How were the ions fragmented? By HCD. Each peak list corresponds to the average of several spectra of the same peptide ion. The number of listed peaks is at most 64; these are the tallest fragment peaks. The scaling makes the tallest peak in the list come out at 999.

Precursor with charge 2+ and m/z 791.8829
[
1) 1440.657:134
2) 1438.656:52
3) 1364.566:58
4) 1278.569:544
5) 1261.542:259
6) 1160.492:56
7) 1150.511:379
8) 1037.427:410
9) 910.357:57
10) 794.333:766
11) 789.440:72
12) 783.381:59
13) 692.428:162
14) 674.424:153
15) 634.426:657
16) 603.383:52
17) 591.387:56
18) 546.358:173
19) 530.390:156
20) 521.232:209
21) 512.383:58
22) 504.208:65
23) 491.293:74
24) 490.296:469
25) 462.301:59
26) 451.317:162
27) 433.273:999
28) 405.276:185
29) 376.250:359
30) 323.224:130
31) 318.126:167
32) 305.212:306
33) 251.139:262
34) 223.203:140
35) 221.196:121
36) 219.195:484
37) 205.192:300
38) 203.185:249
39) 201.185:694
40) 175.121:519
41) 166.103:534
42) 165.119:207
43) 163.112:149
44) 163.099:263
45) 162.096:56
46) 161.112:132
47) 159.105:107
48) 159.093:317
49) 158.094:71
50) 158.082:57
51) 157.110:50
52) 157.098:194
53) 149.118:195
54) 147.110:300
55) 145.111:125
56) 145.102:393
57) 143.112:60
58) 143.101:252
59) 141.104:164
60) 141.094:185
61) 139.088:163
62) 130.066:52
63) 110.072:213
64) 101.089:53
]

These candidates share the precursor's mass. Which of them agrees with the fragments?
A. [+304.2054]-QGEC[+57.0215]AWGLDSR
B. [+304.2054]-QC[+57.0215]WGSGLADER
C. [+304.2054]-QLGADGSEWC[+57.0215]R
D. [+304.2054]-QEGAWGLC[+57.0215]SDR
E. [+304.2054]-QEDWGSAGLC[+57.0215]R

Candidate C: [+304.2054]-QLGADGSEWC[+57.0215]R.

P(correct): 99%
Interpreted peaks: y1-H2O at 157.11 | y1-NH3 at 158.09 | Imm-W at 159.09 | y1 at 175.12 | intact tag at 305.21 | y2-NH3 at 318.13 | a1 at 405.28 | b1 at 433.27 | y3-NH3 at 504.21 | y3 at 521.23 | b2 at 546.36 | b3 at 603.38 | b4 at 674.42 | precursor-NH3²⁺ at 783.38 | b5 at 789.44 | y6 at 794.33 | y9 at 1037.43 | y10 at 1150.51